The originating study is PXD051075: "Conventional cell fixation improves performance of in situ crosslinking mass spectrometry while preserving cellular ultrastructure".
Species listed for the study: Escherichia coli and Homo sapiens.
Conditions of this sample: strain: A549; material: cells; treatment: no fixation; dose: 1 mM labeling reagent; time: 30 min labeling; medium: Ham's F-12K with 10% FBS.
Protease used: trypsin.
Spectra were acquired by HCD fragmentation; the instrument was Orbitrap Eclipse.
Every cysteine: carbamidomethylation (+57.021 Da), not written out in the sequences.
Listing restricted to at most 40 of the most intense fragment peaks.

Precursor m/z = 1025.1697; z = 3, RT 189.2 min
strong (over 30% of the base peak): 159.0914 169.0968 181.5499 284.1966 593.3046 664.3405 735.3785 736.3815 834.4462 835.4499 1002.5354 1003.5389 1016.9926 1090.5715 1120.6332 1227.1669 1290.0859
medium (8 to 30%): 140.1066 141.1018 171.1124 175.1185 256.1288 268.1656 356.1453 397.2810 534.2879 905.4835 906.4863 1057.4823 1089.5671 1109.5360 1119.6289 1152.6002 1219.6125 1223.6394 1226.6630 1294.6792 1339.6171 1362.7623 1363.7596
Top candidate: not identified
Measured neutral mass: 3072.487 Da